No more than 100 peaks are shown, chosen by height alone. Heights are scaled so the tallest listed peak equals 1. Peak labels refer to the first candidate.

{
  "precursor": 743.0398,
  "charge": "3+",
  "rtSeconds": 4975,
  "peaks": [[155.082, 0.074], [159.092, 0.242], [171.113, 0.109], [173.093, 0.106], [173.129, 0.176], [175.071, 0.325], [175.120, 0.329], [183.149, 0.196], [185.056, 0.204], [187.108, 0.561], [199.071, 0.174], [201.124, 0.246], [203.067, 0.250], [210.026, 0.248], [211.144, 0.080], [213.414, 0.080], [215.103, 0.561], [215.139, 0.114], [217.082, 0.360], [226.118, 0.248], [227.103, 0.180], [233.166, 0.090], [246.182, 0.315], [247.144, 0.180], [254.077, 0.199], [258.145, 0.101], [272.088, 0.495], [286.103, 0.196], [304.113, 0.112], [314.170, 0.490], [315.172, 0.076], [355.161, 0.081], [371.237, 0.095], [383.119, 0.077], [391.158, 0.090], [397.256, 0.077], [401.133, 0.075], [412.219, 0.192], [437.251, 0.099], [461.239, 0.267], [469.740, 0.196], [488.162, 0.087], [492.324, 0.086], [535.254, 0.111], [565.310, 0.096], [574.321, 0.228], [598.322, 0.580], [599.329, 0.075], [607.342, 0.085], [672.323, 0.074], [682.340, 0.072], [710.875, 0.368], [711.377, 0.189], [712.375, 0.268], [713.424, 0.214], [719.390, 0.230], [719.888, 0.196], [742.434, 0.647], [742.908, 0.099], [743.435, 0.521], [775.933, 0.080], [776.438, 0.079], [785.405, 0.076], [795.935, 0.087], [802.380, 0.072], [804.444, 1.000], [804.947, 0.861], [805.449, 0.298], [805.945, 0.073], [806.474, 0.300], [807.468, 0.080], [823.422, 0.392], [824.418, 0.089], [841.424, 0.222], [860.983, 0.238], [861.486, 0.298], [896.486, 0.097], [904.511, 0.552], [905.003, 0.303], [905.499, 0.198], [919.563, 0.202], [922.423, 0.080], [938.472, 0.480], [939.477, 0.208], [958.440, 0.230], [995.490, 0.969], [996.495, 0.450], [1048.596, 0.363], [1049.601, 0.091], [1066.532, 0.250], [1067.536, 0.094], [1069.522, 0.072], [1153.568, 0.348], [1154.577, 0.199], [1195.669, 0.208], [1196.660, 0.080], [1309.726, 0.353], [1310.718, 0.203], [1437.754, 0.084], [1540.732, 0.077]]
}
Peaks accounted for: 246.182: y2, 173.129: y3^2, 492.324: y4, 607.342: y5, 806.474: y7, 919.563: y8, 1048.596: y9, 1195.669: y10, 1309.726: y11, 1437.754: y12, 719.390: y12^2, 775.933: y13^2, 804.444: y14^2, 860.983: y15^2, 904.511: y16^2, 203.067: b2, 710.875: y12-NH3^2, 795.935: y14-NH3^2, 185.056: b2-H2O, 272.088: b3-H2O, 401.133: b4-H2O, 488.162: b5-H2O, 175.071: a2, 258.145: int(SIG), 286.103: int(SSE-H2O), 304.113: int(SSE), 711.377: y12-NH3^2 iso1, 719.888: y12^2 iso1, 776.438: y13^2 iso1, 804.947: y14^2 iso1, 805.449: y14^2 iso2, 805.945: y14^2 iso3, 861.486: y15^2 iso1, 1049.601: y9 iso1, 1310.718: y11 iso1
Potential peptides:
1. DSSESIGLQNFEIAKDFVVK with an M+1 precursor [90%]
Protein match: Collagen alpha-1(VI) chain (COL6A1, P12109)
Position in protein: 621-640
Protein's organism: Homo sapiens
Neutral mass: 2226.098 Da (M+1 peak)
Residues whose order the peaks leave open: D1-S2, S3-E4, A14-K15, V19-K20
Another precursor seems to contribute: DVVFLIDGSQSAGPEFQYVR, 3+, precursor 743.04. Ions: 175.120: y1, 215.103: b2, 314.170: b3, 437.251: y3, 461.239: b4, 565.310: y4, 574.321: b5, 712.375: y5, 841.424: y6, 938.472: y7, 995.490: y8, 1066.532: y9, 1153.568: y10

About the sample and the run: Derived from Homo sapiens. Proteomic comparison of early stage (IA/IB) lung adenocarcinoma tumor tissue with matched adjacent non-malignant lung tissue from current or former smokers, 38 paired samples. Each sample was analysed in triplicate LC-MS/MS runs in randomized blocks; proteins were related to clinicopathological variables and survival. Recorded for this sample: material: lung tissue; clinical group: lung adenocarcinoma tumor; method: nanoLC-MS/MS, Q Exactive Plus, data-dependent, label-free. Fragmentation | HCD.